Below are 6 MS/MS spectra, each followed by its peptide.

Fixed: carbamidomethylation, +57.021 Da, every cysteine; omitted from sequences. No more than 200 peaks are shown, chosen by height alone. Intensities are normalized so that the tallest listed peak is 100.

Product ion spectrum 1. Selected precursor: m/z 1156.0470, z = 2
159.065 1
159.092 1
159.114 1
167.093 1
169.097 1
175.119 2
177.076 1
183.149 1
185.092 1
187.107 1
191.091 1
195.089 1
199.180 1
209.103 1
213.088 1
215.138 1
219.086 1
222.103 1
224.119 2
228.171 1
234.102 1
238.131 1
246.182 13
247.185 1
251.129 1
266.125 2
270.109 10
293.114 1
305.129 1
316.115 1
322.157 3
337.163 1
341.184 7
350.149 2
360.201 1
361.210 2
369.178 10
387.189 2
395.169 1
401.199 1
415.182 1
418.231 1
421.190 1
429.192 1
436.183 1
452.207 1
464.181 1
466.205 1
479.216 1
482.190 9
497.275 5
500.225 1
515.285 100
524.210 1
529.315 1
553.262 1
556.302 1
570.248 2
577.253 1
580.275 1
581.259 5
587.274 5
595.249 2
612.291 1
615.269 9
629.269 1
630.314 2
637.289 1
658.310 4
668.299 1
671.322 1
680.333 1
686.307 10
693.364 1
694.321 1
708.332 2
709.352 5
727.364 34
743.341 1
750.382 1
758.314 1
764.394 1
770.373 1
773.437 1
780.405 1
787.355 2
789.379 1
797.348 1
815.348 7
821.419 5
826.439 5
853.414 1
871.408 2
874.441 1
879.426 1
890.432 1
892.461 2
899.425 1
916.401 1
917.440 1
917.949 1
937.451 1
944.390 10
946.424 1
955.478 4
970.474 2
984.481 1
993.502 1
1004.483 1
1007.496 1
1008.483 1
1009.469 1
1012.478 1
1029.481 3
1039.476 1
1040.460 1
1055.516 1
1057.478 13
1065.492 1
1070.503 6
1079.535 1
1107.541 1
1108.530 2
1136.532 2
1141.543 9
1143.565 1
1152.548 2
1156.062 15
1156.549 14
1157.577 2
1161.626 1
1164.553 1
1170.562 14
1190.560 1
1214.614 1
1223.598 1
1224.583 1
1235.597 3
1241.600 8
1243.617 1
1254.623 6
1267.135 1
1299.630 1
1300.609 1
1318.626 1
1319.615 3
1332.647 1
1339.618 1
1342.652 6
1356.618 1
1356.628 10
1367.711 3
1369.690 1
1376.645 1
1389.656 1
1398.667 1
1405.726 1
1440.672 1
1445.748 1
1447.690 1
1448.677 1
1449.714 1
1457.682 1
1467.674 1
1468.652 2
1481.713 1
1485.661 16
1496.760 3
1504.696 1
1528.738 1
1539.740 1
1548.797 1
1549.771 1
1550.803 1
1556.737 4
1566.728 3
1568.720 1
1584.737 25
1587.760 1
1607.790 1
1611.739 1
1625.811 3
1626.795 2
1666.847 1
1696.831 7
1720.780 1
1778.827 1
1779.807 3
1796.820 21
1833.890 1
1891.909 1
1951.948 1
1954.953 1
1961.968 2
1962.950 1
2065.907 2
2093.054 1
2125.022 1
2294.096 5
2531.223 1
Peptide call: WYAGHAEELLADEVPDPGDVK
How sure: 0.99
Competing matches: none found
Modifications: none
Monoisotopic mass: 2310.0804 Da
Intensity explained: 70%
Protein: Succinate-semialdehyde dehydrogenase (NADP(+)) 1 (gabD1, A0ABY3YVQ3)
Location: 93-113
Annotated peaks:
  159.092 imm(W)
  167.093 internal-GH-CO
  185.092 internal-PD-CO
  195.089 internal-GH
  209.103 internal-HA
  213.088 internal-PD
  228.171 y2-H2O
  246.182 y2
  247.185 y2 iso1
  266.125 internal-AGH
  270.109 internal-DPG
  316.115 internal-ADE
  322.157 a2
  337.163 internal-AGHA
  350.149 b2
  361.210 y3
  369.178 internal-PGDV
  395.169 internal-GHAE
  415.182 internal-ADEV
  418.231 y4
  421.190 b3
  429.192 internal-YAGH
  482.190 internal-PDPGD
  497.275 y5-H2O
  515.285 y5
  581.259 internal-PDPGDV
  587.274 a5
  615.269 b5
  630.314 y6
  658.310 a6
  668.299 b6-H2O
  686.307 b6
  709.352 y7-H2O
  727.364 y7
  743.341 b13++
  787.355 a7
  815.348 b7
  826.439 y8
  916.401 a8
  944.390 b8
  955.478 y9
  1029.481 a9
  1039.476 b9-H2O
  1057.478 b9
  1070.503 y10
  1141.543 y11
  1152.548 b10-H2O
  1170.562 b10
  1223.598 b11-H2O
  1241.600 b11
  1254.623 y12
  1356.618 b12
  1367.711 y13
  1457.682 a13
  1485.661 b13
  1496.760 y14
  1556.737 a14
  1566.728 b14-H2O
  1584.737 b14
  1607.790 y15-H2O
  1696.831 y16
  1796.820 b16
  1833.890 y17
  1961.968 y19
  2065.907 b19
  2125.022 y20

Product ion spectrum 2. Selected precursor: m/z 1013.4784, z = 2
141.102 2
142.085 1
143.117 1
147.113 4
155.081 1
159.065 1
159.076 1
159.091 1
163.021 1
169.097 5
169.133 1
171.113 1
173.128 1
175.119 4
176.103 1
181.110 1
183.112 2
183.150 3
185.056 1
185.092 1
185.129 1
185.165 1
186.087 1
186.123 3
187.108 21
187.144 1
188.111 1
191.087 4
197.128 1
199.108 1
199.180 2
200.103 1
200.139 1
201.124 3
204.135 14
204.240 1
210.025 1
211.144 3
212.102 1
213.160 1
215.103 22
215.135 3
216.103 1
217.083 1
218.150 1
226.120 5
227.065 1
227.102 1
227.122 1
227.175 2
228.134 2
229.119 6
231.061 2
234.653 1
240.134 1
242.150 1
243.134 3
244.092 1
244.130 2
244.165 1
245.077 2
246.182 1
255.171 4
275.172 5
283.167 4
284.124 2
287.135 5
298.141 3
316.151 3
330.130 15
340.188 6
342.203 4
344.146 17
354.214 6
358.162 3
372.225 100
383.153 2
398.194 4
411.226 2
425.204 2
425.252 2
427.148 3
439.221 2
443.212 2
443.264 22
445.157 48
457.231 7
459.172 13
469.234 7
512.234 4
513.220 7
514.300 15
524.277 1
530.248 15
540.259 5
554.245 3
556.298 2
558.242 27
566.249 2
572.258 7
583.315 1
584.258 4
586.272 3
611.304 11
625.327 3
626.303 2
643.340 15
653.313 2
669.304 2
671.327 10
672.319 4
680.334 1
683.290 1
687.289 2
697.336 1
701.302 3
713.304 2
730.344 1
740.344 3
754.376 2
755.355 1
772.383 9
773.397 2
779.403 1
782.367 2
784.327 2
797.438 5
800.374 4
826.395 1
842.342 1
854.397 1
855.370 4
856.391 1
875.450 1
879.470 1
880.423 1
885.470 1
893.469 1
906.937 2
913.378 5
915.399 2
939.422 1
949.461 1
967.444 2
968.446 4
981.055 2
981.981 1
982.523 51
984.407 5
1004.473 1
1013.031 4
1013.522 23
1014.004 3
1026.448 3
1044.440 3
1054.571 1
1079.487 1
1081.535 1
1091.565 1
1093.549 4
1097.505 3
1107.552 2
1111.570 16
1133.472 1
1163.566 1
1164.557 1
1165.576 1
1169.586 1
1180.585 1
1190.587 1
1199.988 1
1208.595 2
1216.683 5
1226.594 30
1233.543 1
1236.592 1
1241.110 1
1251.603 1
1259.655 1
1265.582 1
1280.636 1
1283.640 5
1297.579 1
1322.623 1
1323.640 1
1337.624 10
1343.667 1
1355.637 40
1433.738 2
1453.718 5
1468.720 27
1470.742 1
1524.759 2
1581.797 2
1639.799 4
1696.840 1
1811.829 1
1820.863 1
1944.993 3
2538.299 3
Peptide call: DVDDLLEDEPIEEAAPAGK
How sure: 0.99
Competing matches: none found
Modifications: none
Monoisotopic mass: 2024.9426 Da
Intensity explained: 69%
Protein: RNA polymerase sigma factor SigA (hrdB1, A0ABY3Z1X8)
Location: 162-180
Annotated peaks:
  141.102 internal-AP-CO
  147.113 y1
  169.097 internal-AP
  183.150 internal-PI-CO
  186.123 y2-H2O
  187.108 a2
  188.111 a2 iso1
  199.108 internal-EP-CO
  199.180 internal-LL-CO
  201.124 internal-DL-CO
  204.135 y2
  211.144 internal-PI
  215.103 b2
  217.083 internal-ED-CO
  226.120 internal-PAG
  227.065 internal-ED-H2O
  227.102 internal-EP
  227.122 internal-PAG iso1
  227.175 internal-LL
  229.119 internal-DL
  231.061 internal-DD
  240.134 internal-AAP
  243.134 internal-LE
  245.077 internal-ED
  275.172 y3
  330.130 b3
  340.188 internal-EPI
  342.203 internal-DLL
  344.146 internal-DDL
  354.214 y4-H2O
  358.162 internal-LED
  372.225 y4
  427.148 b4-H2O
  443.212 internal-VDDL
  443.264 y5
  445.157 b4
  457.231 internal-DDLL
  469.234 internal-EPIE
  514.300 y6
  530.248 a5
  558.242 b5
  611.304 internal-PIEEAA
  625.327 y7-H2O
  643.340 y7
  653.313 b6-H2O
  671.327 b6
  754.376 y8-H2O
  755.355 y8-NH3
  772.383 y8
  800.374 b7
  885.470 y9
  915.399 b8
  982.523 y10
  1004.473 p-H2O++
  1044.440 b9
  1093.549 y11-H2O
  1111.570 y11
  1226.594 y12
  1337.624 y13-H2O
  1355.637 y13
  1468.720 y14
  1581.797 y15
  1696.840 y16

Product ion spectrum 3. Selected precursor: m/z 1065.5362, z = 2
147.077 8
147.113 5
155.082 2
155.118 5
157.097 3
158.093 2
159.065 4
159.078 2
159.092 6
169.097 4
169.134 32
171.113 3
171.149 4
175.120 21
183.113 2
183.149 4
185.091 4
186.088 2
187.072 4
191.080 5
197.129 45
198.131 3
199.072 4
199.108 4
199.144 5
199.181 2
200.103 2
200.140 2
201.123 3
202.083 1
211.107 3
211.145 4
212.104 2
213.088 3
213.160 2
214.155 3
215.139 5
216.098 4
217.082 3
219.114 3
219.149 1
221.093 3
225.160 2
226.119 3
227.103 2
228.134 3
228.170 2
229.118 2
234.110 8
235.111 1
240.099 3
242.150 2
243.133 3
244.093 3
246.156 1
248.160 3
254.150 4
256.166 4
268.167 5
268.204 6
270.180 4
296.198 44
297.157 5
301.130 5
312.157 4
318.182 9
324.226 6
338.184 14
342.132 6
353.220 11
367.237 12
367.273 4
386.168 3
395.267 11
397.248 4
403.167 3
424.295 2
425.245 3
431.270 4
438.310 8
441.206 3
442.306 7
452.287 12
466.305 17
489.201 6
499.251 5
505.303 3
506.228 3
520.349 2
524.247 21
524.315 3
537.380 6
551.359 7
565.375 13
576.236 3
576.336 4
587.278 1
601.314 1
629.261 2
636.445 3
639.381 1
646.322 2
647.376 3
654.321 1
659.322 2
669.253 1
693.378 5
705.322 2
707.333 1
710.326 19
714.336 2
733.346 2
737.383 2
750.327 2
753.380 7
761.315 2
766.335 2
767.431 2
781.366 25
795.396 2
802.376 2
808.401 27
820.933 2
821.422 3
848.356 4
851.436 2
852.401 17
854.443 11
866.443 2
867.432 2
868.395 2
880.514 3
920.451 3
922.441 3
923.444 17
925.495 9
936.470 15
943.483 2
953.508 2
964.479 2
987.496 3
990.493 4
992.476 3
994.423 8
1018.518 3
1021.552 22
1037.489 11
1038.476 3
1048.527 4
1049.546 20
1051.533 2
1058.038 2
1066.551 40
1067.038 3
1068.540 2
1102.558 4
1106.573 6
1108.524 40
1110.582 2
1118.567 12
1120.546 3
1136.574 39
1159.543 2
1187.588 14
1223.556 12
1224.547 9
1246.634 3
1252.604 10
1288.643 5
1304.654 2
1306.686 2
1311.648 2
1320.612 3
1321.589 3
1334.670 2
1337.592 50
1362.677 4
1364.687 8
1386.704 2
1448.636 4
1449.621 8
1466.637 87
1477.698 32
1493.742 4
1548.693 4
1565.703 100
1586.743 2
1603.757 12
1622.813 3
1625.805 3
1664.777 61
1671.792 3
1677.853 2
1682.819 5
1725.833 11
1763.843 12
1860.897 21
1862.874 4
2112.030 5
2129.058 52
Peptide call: VGLPVVVENDANAAAWGEYR
How sure: 0.99
Competing matches: none found
Modifications: none
Monoisotopic mass: 2129.0542 Da
Intensity explained: 50%
Protein: Glucokinase (glkA3, A0ABY3Z9J7)
Location: 96-115
Annotated peaks:
  157.097 b2
  158.093 y1-NH3
  159.078 internal-DA-CO
  159.092 imm(W)
  169.134 internal-PV-CO
  171.113 internal-GL
  171.149 internal-VV-CO
  175.120 y1
  183.149 internal-LP-CO
  186.088 internal-AN
  187.072 internal-DA
  197.129 internal-PV
  198.131 internal-PV iso1
  199.144 internal-VV
  201.123 internal-VE-CO
  211.107 internal-VE-H2O
  211.145 internal-LP
  216.098 internal-EN-CO
  229.118 internal-VE
  244.093 internal-EN
  268.167 internal-GLP
  270.180 b3
  296.198 internal-PVV
  338.184 y2
  367.237 b4
  395.267 internal-PVVV
  438.310 a5
  466.305 b5
  524.247 y4
  537.380 a6
  565.375 b6
  710.326 y5
  781.366 y6
  852.401 y7
  922.441 y17-NH3++
  923.444 y8
  987.496 y18++
  1037.489 y9
  1108.524 y10
  1223.556 y11
  1337.592 y12
  1448.636 y13-H2O
  1449.621 y13-NH3
  1466.637 y13
  1548.693 y14-NH3
  1565.703 y14
  1664.777 y15
  1763.843 y16
  1860.897 y17

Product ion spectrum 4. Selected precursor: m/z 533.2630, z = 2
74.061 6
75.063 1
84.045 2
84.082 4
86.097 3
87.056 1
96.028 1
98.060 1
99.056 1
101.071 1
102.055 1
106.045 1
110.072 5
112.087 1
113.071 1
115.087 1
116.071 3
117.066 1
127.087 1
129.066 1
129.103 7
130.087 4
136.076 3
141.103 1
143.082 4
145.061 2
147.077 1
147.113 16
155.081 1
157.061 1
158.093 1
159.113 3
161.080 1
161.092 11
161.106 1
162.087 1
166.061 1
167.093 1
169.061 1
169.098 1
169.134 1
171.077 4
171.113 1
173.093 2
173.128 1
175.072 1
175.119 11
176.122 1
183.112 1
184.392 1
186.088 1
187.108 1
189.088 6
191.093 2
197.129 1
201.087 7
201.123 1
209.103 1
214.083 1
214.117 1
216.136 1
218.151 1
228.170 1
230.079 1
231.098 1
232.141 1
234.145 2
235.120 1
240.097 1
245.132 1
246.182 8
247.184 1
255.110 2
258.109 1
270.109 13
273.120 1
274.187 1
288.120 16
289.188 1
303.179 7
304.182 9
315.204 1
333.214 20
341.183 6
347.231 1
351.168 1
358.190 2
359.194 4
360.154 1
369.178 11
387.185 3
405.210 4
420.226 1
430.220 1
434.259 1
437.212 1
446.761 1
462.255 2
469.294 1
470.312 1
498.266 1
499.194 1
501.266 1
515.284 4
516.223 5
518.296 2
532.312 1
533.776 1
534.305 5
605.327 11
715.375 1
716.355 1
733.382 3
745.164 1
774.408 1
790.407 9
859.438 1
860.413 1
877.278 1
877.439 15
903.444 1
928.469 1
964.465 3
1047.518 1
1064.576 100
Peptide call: TSSGQSLTER
How sure: 0.99
Competing matches: none found
Modifications: none
Monoisotopic mass: 1064.5098 Da
Intensity explained: 25%
Protein: C4-dicarboxylate ABC transporter (SRIMR7_07805, A0ABY3YVT0)
Location: 98-107
Annotated peaks:
  74.061 a1
  75.063 a1 iso1
  84.045 imm(E-H2O)
  86.097 imm(L/I)
  101.071 imm(Q)
  102.055 imm(E)
  112.087 imm(R-NH3)
  158.093 y1-NH3
  161.092 a2
  171.077 b2-H2O
  175.119 y1
  176.122 y1 iso1
  189.088 b2
  255.110 internal-SGQ-H2O
  258.109 b3-H2O
  273.120 internal-SGQ
  358.190 y6-H2O++
  360.154 internal-SSGQ
  405.210 y3
  430.220 y8-H2O++
  501.266 y4-NH3
  518.296 y4
  605.327 y5
  715.375 y6-H2O
  716.355 y6-NH3
  733.382 y6
  790.407 y7
  860.413 y8-NH3
  877.439 y8
  964.465 y9

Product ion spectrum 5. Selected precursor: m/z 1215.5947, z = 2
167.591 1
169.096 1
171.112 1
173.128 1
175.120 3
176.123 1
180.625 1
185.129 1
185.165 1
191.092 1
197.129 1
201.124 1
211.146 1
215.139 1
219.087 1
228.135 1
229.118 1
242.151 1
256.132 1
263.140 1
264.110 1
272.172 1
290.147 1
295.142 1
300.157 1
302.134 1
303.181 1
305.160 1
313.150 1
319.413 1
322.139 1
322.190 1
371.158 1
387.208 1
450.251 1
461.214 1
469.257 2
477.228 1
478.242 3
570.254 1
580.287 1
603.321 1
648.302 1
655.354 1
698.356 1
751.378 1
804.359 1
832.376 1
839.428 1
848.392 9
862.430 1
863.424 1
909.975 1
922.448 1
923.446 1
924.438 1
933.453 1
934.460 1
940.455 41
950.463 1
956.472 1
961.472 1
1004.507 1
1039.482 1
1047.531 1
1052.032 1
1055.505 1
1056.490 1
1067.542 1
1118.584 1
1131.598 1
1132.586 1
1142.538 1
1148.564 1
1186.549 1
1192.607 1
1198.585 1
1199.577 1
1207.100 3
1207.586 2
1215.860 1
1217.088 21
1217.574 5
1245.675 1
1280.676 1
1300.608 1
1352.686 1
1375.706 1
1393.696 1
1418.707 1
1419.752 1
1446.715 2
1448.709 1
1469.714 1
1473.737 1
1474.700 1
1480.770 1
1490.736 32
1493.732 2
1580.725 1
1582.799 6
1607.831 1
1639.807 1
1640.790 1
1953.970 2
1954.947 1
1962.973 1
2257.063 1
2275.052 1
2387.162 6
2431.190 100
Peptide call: TGYRPGTDIGLIMDPASSEFFR
How sure: 0.90
Competing matches: none found
Modifications: none
Monoisotopic mass: 2429.1685 Da
Intensity explained: 38%
Protein: Enolase (eno1, A0ABY3YS50)
Location: 238-259
Annotated peaks:
  169.096 internal-PA
  171.112 internal-IG
  175.120 y1
  176.123 y1 iso1
  201.124 internal-DI-CO
  229.118 internal-DI
  256.132 internal-PGT
  295.142 internal-FF
  305.160 y2-NH3
  322.139 b3
  322.190 y2
  371.158 internal-PGTD
  450.251 a4
  461.214 b4-NH3
  469.257 y3
  478.242 b4
  580.287 y4-H2O
  848.392 b8
  922.448 y8-H2O
  940.455 y8
  961.472 b9
  1375.706 b13
  1469.714 y13
  1490.736 b14
  1582.799 y14

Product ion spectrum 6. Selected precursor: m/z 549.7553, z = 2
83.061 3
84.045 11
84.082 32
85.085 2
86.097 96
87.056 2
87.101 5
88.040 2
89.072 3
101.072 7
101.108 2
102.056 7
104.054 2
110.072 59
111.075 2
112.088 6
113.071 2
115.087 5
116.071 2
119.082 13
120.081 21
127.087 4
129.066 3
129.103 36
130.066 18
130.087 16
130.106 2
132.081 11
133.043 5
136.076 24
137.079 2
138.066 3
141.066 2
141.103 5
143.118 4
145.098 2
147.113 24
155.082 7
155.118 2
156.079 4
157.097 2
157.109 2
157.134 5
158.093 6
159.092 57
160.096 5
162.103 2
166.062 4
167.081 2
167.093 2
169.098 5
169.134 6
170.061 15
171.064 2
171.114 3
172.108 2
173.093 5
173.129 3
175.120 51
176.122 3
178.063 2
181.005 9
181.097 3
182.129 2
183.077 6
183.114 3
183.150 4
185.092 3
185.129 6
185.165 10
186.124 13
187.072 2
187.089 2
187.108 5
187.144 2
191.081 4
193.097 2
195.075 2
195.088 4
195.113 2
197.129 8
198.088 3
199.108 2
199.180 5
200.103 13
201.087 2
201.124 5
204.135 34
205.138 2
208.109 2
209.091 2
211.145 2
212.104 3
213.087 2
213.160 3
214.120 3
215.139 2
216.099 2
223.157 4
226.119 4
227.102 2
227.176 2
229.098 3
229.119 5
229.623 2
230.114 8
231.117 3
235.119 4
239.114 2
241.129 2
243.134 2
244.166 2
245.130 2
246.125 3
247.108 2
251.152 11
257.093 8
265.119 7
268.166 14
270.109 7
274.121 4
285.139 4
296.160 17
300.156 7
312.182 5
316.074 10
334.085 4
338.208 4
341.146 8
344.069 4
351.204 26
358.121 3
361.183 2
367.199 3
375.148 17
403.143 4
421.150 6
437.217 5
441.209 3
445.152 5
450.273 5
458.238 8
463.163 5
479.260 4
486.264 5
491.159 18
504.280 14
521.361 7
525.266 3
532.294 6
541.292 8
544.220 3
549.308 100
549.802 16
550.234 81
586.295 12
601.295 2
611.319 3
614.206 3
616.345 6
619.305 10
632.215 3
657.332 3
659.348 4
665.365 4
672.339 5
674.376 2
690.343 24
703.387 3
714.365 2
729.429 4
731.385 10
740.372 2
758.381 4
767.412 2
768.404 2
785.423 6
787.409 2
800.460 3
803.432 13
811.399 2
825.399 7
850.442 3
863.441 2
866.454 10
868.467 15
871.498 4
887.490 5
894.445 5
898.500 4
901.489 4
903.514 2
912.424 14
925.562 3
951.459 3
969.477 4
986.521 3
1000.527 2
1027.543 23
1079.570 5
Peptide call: WSCNTVFGK
How sure: 0.99
Competing matches: none found
Modifications: only the fixed ones
Monoisotopic mass: 1097.4964 Da
Intensity explained: 20%
Protein: Penicillin-binding protein A (pbpA3, A0ABY3Z368)
Location: 277-285
Annotated peaks:
  84.082 imm(K-NH3)
  85.085 imm(K-NH3) iso1
  87.056 imm(N)
  101.108 imm(K)
  120.081 imm(F)
  129.103 y1-H2O
  130.087 y1-NH3
  130.106 y1-H2O iso1
  133.043 imm(C(cam))
  147.113 y1
  159.092 imm(W)
  160.096 imm(W) iso1
  186.124 y2-H2O
  187.108 y2-NH3
  204.135 y2
  205.138 y2 iso1
  246.125 a2
  274.121 b2
  351.204 y3
  450.273 y4
  632.215 b5-NH3
  665.365 y6
  825.399 y7
  912.424 y8

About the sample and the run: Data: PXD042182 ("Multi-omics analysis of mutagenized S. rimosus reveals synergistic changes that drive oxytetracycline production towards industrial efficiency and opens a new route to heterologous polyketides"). Sample species: Streptomyces rimosus subsp. rimosus. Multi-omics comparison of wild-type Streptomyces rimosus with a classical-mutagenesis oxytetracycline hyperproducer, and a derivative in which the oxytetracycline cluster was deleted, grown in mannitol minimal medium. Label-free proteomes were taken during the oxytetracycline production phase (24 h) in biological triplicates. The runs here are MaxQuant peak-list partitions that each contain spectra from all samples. The sample was digested using trypsin. Data acquired on Q Exactive HF. The software merged each recognised isotope cluster into one peak at charge 1.